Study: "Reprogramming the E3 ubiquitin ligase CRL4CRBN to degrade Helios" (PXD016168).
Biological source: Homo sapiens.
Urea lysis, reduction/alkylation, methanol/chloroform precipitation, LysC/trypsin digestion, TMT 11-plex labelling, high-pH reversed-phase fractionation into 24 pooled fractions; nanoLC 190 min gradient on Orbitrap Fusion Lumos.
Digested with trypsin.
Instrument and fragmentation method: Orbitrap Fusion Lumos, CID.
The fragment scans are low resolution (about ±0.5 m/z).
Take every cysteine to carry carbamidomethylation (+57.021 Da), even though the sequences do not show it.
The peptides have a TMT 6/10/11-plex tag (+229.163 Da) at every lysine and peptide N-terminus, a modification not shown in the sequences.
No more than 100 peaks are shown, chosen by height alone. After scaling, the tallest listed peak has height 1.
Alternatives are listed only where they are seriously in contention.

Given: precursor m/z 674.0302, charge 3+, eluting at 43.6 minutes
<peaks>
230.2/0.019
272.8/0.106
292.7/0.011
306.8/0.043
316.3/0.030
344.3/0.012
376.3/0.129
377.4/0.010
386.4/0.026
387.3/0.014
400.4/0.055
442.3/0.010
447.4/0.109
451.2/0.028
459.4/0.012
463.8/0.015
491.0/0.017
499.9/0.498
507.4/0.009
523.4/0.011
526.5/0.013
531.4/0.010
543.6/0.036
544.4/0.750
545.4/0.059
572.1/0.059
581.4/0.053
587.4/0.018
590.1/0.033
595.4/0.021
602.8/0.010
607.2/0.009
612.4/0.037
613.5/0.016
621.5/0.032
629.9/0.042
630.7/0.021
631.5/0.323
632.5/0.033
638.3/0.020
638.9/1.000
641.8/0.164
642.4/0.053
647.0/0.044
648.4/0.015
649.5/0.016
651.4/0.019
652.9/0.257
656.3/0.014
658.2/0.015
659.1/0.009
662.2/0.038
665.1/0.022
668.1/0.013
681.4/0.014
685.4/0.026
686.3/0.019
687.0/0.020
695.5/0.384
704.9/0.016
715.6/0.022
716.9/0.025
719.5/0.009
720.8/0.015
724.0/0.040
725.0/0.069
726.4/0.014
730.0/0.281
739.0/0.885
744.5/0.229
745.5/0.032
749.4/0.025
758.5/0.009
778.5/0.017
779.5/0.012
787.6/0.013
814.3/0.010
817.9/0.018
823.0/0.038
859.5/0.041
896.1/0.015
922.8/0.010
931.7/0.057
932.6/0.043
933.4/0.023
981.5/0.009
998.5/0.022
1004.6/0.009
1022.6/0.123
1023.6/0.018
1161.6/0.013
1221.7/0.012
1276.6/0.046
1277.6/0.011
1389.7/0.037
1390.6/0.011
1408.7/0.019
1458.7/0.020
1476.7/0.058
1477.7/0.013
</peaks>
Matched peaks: 376.3 y1, 447.4 y2, 544.4 y3, 272.8 y3²⁺, 631.5 y4, 316.3 y4²⁺, 744.5 y5, 859.5 y6, 1022.6 y7, 386.4 b1, 612.4 b3, 306.8 b3²⁺, 998.5 b7, 499.9 b7²⁺, 1161.6 b8, 581.4 b8²⁺, 1276.6 b9, 638.9 b9²⁺, 1389.7 b10, 695.5 b10²⁺, 1476.7 b11, 739.0 b11²⁺, 823.0 b13²⁺, 595.4 b3-NH3, 629.9 b9-H2O²⁺, 1458.7 b11-H2O, 730.0 b11-H2O²⁺, 377.4 y1 isotope, 545.4 y3 isotope, 613.5 b3 isotope, 632.5 y4 isotope, 745.5 y5 isotope, 1023.6 y7 isotope, 1277.6 b9 isotope, 1390.6 b10 isotope, 1477.7 b11 isotope
Plausible peptides: {"RPEPSSDYDLSPAK": 0.99}
Modified residues: only the fixed ones | Elemental formula: C83[13C]8H144N20[15N]2O29 | Mass error: +0.4 ppm | Bond coverage: 9 of 13 | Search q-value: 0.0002 | Protein match: BCL-6 corepressor (BCOR, Q6W2J9) | Residues: 1400-1413 | Precursor neutral mass: 2019.069 Da | Stretches of unproven order: P2-E3, P4-D7